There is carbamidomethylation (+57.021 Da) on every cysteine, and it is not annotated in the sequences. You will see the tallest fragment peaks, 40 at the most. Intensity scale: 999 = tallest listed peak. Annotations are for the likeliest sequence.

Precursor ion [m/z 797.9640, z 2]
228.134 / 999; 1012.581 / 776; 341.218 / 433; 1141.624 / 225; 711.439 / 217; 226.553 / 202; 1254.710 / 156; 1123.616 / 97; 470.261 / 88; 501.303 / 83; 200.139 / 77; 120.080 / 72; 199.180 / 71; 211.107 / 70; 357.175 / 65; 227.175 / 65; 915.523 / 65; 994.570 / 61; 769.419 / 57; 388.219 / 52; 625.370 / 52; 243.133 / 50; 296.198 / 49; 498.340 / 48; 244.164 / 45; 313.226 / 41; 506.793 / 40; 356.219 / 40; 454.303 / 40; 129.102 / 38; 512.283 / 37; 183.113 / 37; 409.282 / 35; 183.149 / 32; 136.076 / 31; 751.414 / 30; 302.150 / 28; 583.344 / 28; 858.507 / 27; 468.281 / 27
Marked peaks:
  244.164 y2
  388.219 y4
  501.303 y5
  711.439 y7
  356.219 y7 2+
  858.507 y8
  915.523 y9
  1012.581 y10
  506.793 y10 2+
  1141.624 y11
  1254.710 y12
  228.134 b2
  341.218 b3
  454.303 b4
  583.344 b5
  129.102 y1-H2O
  994.570 y10-H2O
  1123.616 y11-H2O
  211.107 b2-NH3
  200.139 a2
  313.226 a3
  199.180 internal-II-CO
  227.175 internal-II
  243.133 internal-IE
  302.150 internal-PGF
  468.281 internal-PILGS
  470.261 internal-NIIE
  512.283 internal-PGFPI
  625.370 internal-PGFPIL
  120.080 immonium F
Candidates, best first:
#1 LNIIEPGFPILGSPK [secure]
Modified residues: none
Chemical formula: C76H123N17O20
Calculated monoisotopic mass: 1593.9130 Da
Intensity explained: 88%
Bonds covered: 10 of 14
Observed mass: 1593.913 Da
Residues whose order the peaks leave open: L1-N2, P9-I10, G12-S13, P14-K15

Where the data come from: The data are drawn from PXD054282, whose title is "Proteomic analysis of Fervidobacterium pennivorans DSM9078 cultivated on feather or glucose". The origin of the sample is Fervidobacterium pennivorans DSM 9078. Sample conditions: strain: DSM 9078; genome: CP003260. Proteins were cut into peptides with trypsin. Spectra were acquired on Orbitrap Exploris 480.